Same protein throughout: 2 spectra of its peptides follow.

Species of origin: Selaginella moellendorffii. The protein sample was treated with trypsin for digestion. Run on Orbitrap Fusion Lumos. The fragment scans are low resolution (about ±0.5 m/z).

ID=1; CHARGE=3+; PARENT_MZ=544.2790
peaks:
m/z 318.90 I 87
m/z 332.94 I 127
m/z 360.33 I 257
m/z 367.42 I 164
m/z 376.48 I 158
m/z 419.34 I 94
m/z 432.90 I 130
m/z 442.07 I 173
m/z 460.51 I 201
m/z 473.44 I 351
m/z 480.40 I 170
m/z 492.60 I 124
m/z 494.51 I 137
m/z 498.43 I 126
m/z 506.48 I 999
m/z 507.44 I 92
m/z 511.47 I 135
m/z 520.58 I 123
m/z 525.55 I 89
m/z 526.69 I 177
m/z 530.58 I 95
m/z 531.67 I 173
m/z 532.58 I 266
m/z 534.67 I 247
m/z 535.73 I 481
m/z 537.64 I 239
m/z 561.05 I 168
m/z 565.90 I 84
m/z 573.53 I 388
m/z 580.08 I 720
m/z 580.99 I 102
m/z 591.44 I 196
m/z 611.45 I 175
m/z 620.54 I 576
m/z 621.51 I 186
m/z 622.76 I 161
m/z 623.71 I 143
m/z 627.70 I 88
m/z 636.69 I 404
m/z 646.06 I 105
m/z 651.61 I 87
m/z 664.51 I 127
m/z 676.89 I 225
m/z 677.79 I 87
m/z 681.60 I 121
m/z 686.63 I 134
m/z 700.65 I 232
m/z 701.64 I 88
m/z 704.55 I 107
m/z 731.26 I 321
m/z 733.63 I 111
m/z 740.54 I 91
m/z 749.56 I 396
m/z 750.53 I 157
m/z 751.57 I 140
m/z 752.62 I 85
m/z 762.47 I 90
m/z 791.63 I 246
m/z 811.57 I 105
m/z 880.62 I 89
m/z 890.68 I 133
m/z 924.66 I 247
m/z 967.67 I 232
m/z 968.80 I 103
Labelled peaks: y3+ 360.33, y4+ 473.44, y5+ 620.54, y6+ 749.56, y7+ 880.62, y8+ 967.67, b5+ 664.51, b5++ 332.94, b6++ 376.48, b7++ 442.07, b8++ 506.48, b9++ 580.08, b10++ 636.69, b11++ 700.65, y5+ isotope 621.51, y6+ isotope 750.53, y8+ isotope 968.80
Candidate: HIHYLSMEFLQGR
Estimated probability: 0.99

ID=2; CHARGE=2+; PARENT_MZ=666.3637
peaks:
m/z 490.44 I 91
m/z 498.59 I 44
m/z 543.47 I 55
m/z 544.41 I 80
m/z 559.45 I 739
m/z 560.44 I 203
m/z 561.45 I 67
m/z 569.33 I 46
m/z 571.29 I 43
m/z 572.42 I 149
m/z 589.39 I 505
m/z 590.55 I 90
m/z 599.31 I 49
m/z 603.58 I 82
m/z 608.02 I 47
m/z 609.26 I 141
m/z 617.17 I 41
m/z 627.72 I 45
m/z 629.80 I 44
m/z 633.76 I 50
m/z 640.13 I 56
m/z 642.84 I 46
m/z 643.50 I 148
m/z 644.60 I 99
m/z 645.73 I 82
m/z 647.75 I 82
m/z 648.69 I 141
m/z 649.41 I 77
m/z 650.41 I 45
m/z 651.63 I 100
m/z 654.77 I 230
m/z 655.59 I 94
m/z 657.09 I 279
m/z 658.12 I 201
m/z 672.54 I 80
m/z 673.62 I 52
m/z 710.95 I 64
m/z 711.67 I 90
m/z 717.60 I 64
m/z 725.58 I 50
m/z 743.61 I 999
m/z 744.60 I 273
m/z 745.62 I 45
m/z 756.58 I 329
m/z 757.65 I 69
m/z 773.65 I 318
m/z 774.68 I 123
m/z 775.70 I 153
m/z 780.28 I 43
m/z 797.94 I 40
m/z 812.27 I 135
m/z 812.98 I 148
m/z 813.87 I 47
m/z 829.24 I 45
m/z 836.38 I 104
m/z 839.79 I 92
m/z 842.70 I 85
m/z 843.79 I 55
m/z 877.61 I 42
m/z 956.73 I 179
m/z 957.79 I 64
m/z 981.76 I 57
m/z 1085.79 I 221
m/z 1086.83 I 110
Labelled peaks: y5+ 559.45, y6+ 672.54, y7+ 743.61, y8+ 842.70, y9+ 956.73, y10+ 1085.79, y10++ 543.47, b4+ 490.44, b5+ 589.39, b7+ 773.65, y7-H2O+ 725.58, b5-NH3+ 572.42, b6-NH3+ 643.50, b7-NH3+ 756.58, b9-H2O+ 981.76, y5+ isotope 560.44, b5+ isotope 590.55, y7+ isotope 744.60, b7-NH3+ isotope 757.65, b7+ isotope 774.68, y8+ isotope 843.79, y9+ isotope 957.79, y10+ isotope 1086.83
Candidate: VFENVALPESVK
Estimated probability: 0.99

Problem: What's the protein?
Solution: Alpha-1,4 glucan phosphorylase (PHS1, D8SZZ5).

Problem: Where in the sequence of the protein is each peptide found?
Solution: HIHYLSMEFLQGR (71-83), VFENVALPESVK (420-431).

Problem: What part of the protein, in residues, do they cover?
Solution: 25 out of 857 residues (3%).